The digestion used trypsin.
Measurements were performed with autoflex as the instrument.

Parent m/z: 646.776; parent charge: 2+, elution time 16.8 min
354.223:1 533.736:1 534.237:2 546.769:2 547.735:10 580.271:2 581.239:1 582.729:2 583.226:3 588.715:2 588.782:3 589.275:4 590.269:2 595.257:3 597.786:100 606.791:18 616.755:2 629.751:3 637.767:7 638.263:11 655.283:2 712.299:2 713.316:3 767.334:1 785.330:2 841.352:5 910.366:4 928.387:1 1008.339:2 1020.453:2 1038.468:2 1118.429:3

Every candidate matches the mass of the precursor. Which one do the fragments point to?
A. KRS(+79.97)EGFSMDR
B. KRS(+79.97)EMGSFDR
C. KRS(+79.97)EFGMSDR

A, KRS(+79.97)EGFSMDR.

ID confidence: 0.99
Matched peaks: {"y5": 655.283, "y6": 712.299, "y7": 841.352, "y8": 1008.339, "y9++": 582.729, "b4": 581.239, "b5": 638.263, "b6": 785.330, "b9": 1118.429, "y8-H3PO4": 910.366, "y9-H3PO4++": 533.736, "b3-H3PO4": 354.223, "b9-H3PO4": 1020.453, "parent-H3PO4++": 597.786, "parent-H2O++": 637.767}